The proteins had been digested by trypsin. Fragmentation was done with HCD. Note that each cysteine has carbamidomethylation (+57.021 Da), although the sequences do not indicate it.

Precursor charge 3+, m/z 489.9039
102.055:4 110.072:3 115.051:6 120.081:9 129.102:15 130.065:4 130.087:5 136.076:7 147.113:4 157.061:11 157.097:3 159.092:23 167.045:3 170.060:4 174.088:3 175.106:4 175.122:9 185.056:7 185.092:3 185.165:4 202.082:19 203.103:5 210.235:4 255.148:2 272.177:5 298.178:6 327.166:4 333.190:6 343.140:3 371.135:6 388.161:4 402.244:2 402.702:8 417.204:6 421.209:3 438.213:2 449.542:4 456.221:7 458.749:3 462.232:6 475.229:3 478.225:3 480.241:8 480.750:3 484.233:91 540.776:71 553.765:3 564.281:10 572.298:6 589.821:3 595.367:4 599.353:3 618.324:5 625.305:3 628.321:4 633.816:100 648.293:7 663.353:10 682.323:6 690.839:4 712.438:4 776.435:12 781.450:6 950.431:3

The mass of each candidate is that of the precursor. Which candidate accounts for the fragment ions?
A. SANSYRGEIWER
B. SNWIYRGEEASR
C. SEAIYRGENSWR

The answer is SNWIYRGEEASR, option B.

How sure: 99%
Peak assignments: y1 = 175.122, y3 = 333.190, y4 = 462.232, y6 = 648.293, y7^2 = 402.702, y8^2 = 484.233, y9^2 = 540.776, y10^2 = 633.816, y11^2 = 690.839, b2 = 202.082, b3 = 388.161, y8-NH3 = 950.431, y8-H2O^2 = 475.229, y10-NH3^2 = 625.305, y11-NH3^2 = 682.323, b2-NH3 = 185.056, b3-NH3 = 371.135, a2 = 174.088, Imm-E = 102.055, Imm-Y = 136.076, Imm-W = 159.092